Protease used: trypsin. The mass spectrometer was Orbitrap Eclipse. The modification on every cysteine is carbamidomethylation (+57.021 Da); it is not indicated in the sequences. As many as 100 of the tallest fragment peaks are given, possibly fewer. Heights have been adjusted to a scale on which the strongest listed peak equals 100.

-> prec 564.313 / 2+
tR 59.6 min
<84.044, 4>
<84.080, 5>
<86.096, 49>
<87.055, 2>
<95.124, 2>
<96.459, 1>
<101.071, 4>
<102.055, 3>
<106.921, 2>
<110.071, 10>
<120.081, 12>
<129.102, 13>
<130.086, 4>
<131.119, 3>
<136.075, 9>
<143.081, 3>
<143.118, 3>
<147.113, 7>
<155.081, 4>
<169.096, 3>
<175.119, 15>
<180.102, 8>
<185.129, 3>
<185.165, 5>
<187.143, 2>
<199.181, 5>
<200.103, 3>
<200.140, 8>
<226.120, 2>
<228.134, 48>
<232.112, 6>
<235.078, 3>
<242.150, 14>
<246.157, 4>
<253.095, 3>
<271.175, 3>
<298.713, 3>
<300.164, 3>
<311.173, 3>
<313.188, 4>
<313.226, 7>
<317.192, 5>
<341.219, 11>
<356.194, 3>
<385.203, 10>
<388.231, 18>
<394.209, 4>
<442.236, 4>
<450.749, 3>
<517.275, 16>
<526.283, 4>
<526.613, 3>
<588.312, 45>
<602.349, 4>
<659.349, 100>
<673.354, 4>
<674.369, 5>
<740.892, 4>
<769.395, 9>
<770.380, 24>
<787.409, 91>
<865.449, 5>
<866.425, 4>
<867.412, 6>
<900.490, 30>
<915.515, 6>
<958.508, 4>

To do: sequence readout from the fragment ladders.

Precursor record: m/z 564.313 | charge 2+ | neutral mass 1126.611 Da.

y ladder (C-terminus first), start = water + proton (19.018):
y1 175.119: +156.101 = R
y2 246.157: +71.038 = A
y3 317.192: +71.035 = A
y4 388.231: +71.039 = A
y5 517.275: +129.044 = E
y6 588.312: +71.037 = A
y7 659.349: +71.037 = A
y8 787.409: +128.060 = Q
y9 900.490: +113.081 = L/I
Gap between the last y ion and the whole peptide (MH+): 227.13 = a gap that could be A + R, or L/I + N, or Q + V

b ladder from the N-terminus, baseline proton = 1.007:
b 228.134: +227.127 = a gap that could be A + R, or L/I + N, or Q + V
b 341.219: +113.085 = L/I

What the steps support is <gap 227.127>LQAAEAAAR; they leave the rest open. Read L as L or I.

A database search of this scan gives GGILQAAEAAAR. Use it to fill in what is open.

227.127: GGI, 227.127 by calculation
Peptide mass: 1126.609 Da (calculated).

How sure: high
Peaks accounted for: 84.044 -> imm. E-H2O, 86.096 -> imm. L/I, 87.055 -> a2, 101.071 -> imm. Q, 102.055 -> imm. E, 143.081 -> int AA, 175.119 -> y1, 200.103 -> int QA, 200.140 -> a3, 228.134 -> b3, 242.150 -> int LQ, 246.157 -> y2, 300.164 -> y3-NH3, 313.188 -> int LQA, 313.226 -> a4, 317.192 -> y3, 341.219 -> b4, 385.203 -> y8-H2O^2, 388.231 -> y4, 394.209 -> y8^2, 442.236 -> y9-NH3^2, 450.749 -> y9^2, 517.275 -> y5, 588.312 -> y6, 659.349 -> y7, 769.395 -> y8-H2O, 770.380 -> y8-NH3, 787.409 -> y8, 865.449 -> b10-NH3, 900.490 -> y9